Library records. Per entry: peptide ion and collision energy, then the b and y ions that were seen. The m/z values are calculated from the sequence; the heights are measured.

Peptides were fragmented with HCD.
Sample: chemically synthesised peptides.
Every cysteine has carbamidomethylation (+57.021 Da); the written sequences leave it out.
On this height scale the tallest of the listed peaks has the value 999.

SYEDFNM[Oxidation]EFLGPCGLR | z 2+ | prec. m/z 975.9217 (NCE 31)
175.1190, 100 (y1)
251.1026, 170 (b2)
288.2030, 20 (y2)
345.2245, 80 (y3)
380.1452, 60 (b3)
495.1722, 90 (b4)
602.3079, 280 (y5)
659.3293, 999 (y6)
772.4134, 420 (y7)
919.4818, 320 (y8)
1048.5244, 260 (y9)
1195.5598, 100 (y10)
1292.5140, 20 (b10)
1309.6028, 100 (y11)
1456.6711, 50 (y12)
1571.6981, 20 (y13)

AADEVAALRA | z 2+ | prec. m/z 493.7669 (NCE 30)
143.0815, 240 (b2)
246.1561, 70 (y2)
258.1085, 240 (b3)
300.6950, 20 (y6^2)
359.2401, 100 (y3)
387.1510, 210 (b4)
430.2773, 290 (y4)
486.2195, 50 (b5)
501.3144, 999 (y5)
557.2566, 20 (b6)
600.3828, 470 (y6)
729.4254, 200 (y7)
844.4523, 370 (y8)
915.4894, 30 (y9)

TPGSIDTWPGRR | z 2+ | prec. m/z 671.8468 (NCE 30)
175.1190, 270 (y1)
199.1077, 50 (b2)
256.1292, 30 (b3)
343.1612, 110 (b4)
386.7143, 180 (y6^2)
485.2943, 100 (y4)
544.2858, 90 (y9^2)
571.2722, 220 (b6)
572.7965, 480 (y10^2)
584.7909, 30 (b11^2)
621.3229, 240 (y11^2)
671.3736, 999 (y5)
772.4213, 410 (y6)
858.3992, 30 (b8)
887.4482, 40 (y7)
1000.5323, 30 (y8)
1012.4734, 180 (b10)
1144.5858, 90 (y10)
1168.5746, 150 (b11)

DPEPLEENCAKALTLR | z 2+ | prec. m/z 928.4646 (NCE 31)
175.1190, 40 (y1)
213.0870, 90 (b2)
288.2030, 20 (y2)
342.1296, 100 (b3)
389.2507, 70 (y3)
439.1823, 20 (b4)
502.3347, 50 (y4)
552.2664, 20 (b5)
573.3719, 110 (y5)
588.3137, 20 (y10^2)
652.8350, 70 (y11^2)
681.3090, 30 (b6)
701.4669, 60 (y6)
709.3770, 30 (y12^2)
757.9034, 999 (y13^2)
772.5040, 50 (y7)
810.3516, 20 (b7)
822.4247, 60 (y14^2)
870.9511, 370 (y15^2)
932.5346, 70 (y8)
1046.5775, 120 (y9)
1175.6201, 160 (y10)
1304.6627, 120 (y11)
1417.7468, 40 (y12)
1514.7996, 140 (y13)